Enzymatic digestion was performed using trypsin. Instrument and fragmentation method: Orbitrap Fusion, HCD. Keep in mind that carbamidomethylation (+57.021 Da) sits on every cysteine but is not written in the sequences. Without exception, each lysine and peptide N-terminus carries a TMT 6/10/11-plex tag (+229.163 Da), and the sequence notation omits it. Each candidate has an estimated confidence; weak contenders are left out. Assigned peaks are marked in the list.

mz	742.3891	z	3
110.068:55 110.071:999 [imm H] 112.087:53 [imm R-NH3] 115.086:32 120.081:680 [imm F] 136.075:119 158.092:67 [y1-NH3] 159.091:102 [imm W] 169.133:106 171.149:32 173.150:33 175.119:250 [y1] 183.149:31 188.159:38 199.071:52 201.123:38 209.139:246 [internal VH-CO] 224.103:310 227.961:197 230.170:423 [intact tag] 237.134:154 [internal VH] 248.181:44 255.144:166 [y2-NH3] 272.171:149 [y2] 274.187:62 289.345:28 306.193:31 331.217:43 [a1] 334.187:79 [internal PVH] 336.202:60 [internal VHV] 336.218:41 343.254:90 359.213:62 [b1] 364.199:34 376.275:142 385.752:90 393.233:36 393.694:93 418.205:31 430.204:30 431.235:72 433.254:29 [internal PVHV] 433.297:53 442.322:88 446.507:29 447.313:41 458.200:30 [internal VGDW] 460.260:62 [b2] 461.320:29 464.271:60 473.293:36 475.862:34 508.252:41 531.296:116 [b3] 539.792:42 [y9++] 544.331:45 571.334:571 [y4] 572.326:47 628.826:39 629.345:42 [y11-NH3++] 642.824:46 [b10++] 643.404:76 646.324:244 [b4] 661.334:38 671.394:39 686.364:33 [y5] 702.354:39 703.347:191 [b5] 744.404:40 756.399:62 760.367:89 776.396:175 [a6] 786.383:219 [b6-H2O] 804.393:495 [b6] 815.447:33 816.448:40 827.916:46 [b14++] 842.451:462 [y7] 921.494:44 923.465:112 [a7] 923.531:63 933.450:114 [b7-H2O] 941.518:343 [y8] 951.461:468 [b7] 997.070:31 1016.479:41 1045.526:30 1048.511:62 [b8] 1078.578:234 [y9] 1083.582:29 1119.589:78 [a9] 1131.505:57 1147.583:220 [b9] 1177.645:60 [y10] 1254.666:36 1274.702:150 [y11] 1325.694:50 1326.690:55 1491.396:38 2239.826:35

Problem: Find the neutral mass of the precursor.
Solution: 2224.145 Da, i.e. (m/z − 1.00728) × 3.

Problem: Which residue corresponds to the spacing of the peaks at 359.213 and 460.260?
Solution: gap=101.047; residue=threonine (T); residue mass=101.048

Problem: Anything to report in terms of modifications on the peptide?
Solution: Negative.

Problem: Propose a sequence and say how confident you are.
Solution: ETADGTFPVHVVGDWLPR
Conf.: high

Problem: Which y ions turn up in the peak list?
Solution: y1, y2, y4, y5, y7, y8, y9, y10 and y11.

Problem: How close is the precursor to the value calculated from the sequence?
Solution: Error -1.1 ppm vs. calculated m/z 742.3899.

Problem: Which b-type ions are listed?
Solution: b1, b2, b3, b4, b5, b6, b7, b8, b9, b10 and b14.

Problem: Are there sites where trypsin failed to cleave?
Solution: Zero.